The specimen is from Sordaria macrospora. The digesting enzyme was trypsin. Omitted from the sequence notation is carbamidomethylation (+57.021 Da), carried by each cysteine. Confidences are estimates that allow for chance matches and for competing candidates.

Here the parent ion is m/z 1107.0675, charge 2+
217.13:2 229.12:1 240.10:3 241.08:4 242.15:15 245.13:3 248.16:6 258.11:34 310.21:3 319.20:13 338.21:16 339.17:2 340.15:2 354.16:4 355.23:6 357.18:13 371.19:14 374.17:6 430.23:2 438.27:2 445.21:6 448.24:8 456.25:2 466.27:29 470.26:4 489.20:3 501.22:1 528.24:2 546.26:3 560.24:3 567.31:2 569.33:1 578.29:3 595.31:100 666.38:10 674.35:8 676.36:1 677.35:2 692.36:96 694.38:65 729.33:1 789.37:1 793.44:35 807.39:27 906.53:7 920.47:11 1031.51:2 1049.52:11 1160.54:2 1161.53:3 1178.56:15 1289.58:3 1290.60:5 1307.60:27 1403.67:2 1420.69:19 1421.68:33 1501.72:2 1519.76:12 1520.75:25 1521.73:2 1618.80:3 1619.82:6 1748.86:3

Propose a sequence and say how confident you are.
[-17.0265]-QLLQEVVIEEELDPFEATK
ID confidence: almost certain

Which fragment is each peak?
595.31 = b5, 692.36 = y6, 694.38 = b6, 793.44 = b7, 258.11 = internal QE, 466.27 = b4, 1307.60 = y11, 807.39 = y7, 1420.69 = y12, 338.21 = b3, 1178.56 = y10, 242.15 = internal LQ, 371.19 = internal LQE, 357.18 = internal QEV, 319.20 = y3, 1519.76 = y13, 920.47 = y8, 1049.52 = y9, 666.38 = a6, 674.35 = y6-H2O, 448.24 = y4, 906.53 = b8, 374.17 = internal PFE, 445.21 = internal PFEA, 248.16 = y2, 355.23 = internal LLQ, 470.26 = internal LQEV, 245.13 = internal PF, 1748.86 = b15-NH3, 546.26 = internal PFEAT, 578.29 = b5-NH3, 489.20 = internal DPFE, 1289.58 = y11-H2O, 310.21 = a3, 1161.53 = y10-NH3, 240.10 = internal QE-H2O, 1160.54 = y10-H2O, 217.13 = internal PF-CO, 567.31 = a5, 430.23 = y4-H2O, 456.25 = internal QEVV, 1031.51 = y9-H2O, 1403.67 = y12-NH3, 438.27 = a4, 677.35 = b6-NH3, 339.17 = internal QEV-H2O, 789.37 = y7-H2O, 676.36 = b6-H2O, 229.12 = internal EV

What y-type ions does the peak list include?
y2, y3, y4, y6, y7, y8, y9, y10, y11, y12 and y13.

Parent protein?
Fatty acid synthase subunit alpha (SMACR_00841, A0A8S8ZM27), residues 645 to 663.

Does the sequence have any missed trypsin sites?
The peptide contains none.